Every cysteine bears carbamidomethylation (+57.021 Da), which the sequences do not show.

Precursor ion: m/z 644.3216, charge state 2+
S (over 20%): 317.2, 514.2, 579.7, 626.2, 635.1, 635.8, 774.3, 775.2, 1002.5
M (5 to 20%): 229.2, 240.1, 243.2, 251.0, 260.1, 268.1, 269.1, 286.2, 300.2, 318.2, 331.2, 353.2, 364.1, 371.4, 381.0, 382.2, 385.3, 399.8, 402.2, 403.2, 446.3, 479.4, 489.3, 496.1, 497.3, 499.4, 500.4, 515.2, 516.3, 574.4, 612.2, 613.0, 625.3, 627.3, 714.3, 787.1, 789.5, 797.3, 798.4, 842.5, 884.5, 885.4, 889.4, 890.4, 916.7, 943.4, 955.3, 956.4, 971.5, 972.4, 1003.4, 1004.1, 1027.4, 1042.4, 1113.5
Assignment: ERLDEAQEAAR
Probability: 0.99
Other candidates: none
Formula: C51H86N18O21; Theoretical neutral mass: 1286.6215 Da; Error: +5.6 ppm; Explained intensity: 61%; Species: Escherichia coli; Observed mass: 1286.629 Da; Order not fixed by the main ion series: E5-A6
Assignments: 514.2 is b(4) | 774.3 is y(7) | 635.1 is precursor-H2O(2+) | 317.2 is y(3) | 579.7 is y(10)(2+) | 775.2 is y(7) iso1 | 1002.5 is y(9) | 971.5 is b(8) | 269.1 is b(2)-NH3 | 515.2 is b(4) iso1 | 286.2 is b(2) | 842.5 is b(7) | 446.3 is y(4) | 371.4 is a(3) | 972.4 is b(8) iso1 | 889.4 is y(8) | 1113.5 is b(10) | 714.3 is b(6) | 229.2 is y(2)-NH3 | 1003.4 is y(9) iso1 | 1042.4 is b(9) | 300.2 is y(3)-NH3 | 268.1 is b(2)-H2O | 574.4 is y(5) | 890.4 is y(8) iso1 | 943.4 is a(8) | 625.3 is b(5)-H2O

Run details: Sample: Escherichia coli. Recorded for this sample: material: cells. enzyme=trypsin. The instrument was LTQ Orbitrap Elite, and the fragmentation method was CID. Fragment masses are of low resolution, good to about 0.5 m/z.